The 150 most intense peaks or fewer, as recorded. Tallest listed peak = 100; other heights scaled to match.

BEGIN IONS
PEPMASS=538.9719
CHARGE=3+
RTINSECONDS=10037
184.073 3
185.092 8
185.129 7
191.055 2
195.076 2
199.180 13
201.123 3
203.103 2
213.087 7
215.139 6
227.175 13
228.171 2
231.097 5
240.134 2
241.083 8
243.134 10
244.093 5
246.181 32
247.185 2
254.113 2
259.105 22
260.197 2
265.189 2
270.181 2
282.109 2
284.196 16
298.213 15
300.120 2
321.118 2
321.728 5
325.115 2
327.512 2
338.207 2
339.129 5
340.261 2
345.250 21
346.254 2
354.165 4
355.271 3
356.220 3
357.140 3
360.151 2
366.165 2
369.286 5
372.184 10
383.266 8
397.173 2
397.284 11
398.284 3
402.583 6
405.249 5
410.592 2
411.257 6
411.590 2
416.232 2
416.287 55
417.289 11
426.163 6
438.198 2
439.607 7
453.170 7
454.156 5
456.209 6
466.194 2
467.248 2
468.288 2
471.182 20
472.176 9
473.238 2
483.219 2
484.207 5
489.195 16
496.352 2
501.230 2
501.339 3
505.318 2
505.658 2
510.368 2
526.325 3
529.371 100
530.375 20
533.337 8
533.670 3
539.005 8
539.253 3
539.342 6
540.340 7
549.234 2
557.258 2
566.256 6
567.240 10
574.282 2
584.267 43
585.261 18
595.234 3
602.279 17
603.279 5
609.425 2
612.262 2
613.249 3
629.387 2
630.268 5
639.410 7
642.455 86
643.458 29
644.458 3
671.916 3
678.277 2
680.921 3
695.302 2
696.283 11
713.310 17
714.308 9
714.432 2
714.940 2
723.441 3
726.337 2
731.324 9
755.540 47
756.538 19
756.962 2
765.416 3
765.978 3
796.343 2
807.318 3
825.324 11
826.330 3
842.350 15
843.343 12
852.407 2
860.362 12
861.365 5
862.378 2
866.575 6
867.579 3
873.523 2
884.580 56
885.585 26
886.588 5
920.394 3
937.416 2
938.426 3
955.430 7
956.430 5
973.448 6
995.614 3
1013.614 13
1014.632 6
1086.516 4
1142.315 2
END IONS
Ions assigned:
  246.181 y2
  345.250 y3
  416.287 y4
  529.371 y5
  265.189 y5^2+
  642.455 y6
  321.728 y6^2+
  755.540 y7
  884.580 y8
  1013.614 y9
  231.097 b2
  489.195 b5
  602.279 b6
  731.324 b7
  860.362 b8
  973.448 b9
  228.171 y2-H2O
  995.614 y9-H2O
  213.087 b2-H2O
  300.120 b3-H2O
  357.140 b4-H2O
  471.182 b5-H2O
  584.267 b6-H2O
  713.310 b7-H2O
  842.350 b8-H2O
  843.343 b8-NH3
  955.430 b9-H2O
  203.103 a2
  574.282 a6
  185.129 LA internal
  199.180 LL-CO internal
  215.139 LE-CO internal
  227.175 LL internal
  243.134 LE internal
  259.105 SGN internal
  270.181 AVV internal
  284.196 LAV internal
  298.213 LLA internal
  340.261 LLL internal
  356.220 Q(deam)LL internal
  360.151 TSGN internal
  383.266 LAVV internal
  397.284 LLAV internal
  247.185 y2 isotope
  346.254 y3 isotope
  398.284 LLAV internal isotope
  417.289 y4 isotope
  530.375 y5 isotope
  603.279 b6 isotope
  643.458 y6 isotope
  644.458 y6 2nd isotope
  714.308 b7-H2O isotope
  756.538 y7 isotope
  861.365 b8 isotope
  885.585 y8 isotope
  886.588 y8 2nd isotope
  956.430 b9-H2O isotope
Candidate sequences:
1) ETSGNLEQ(deam)LLLAVVK: 99%
Intensity explained: 71%
Cleavages seen: 10 of 14
Species: Homo sapiens
Order not shown by the fragments: E1-T2, S3-N5, V14-K15

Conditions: The sample was sourced from Homo sapiens. Sample details: run type: fraction series; material: cell lysate tryptic digest; method: 2D SCX-RP UHPLC-MS/MS, long gradients; fraction: SCX 10 mM salt step. Proteins were proteolysed with trypsin. Fragmentation technique: HCD.